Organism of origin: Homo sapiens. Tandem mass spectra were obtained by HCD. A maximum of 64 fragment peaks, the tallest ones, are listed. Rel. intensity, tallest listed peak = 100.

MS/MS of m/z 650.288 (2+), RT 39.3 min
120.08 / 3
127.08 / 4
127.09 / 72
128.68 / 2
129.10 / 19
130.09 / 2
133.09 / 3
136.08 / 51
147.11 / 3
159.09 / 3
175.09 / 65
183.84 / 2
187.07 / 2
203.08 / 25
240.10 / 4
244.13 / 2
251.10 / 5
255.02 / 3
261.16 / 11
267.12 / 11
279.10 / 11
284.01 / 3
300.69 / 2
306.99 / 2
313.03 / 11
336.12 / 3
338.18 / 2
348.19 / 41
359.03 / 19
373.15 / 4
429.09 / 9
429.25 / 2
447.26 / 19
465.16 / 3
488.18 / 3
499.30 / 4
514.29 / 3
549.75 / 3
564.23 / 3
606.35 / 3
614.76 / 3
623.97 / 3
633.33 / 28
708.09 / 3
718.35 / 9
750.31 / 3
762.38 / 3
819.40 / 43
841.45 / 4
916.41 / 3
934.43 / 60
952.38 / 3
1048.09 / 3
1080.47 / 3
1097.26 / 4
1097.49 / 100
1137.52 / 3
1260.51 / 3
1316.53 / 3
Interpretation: AMYDGEWVSNK
Estimated confidence: 0.99
Modifications: none | Theoretical neutral mass: 1298.5601 Da | Share of listed intensity explained: 70% | Backbone bonds with an ion: 9 of 10 | Measured neutral mass: 1298.561 Da | Order not shown by the fragments: A1-M2
Marked peaks: 147.11 -> y1+ | 261.16 -> y2+ | 348.19 -> y3+ | 447.26 -> y4+ | 633.33 -> y5+ | 762.38 -> y6+ | 819.40 -> y7+ | 934.43 -> y8+ | 1097.49 -> y9+ | 203.08 -> b2+ | 129.10 -> y1-H2O+ | 130.09 -> y1-NH3+ | 244.13 -> y2-NH3+ | 429.25 -> y4-H2O+ | 916.41 -> y8-H2O+ | 175.09 -> a2+ | 187.07 -> int. GE | 251.10 -> int. YD-CO | 279.10 -> int. YD | 336.12 -> int. YDG | 373.15 -> int. GEW | 465.16 -> int. YDGE | 488.18 -> int. DGEW | 136.08 -> imm. Y | 159.09 -> imm. W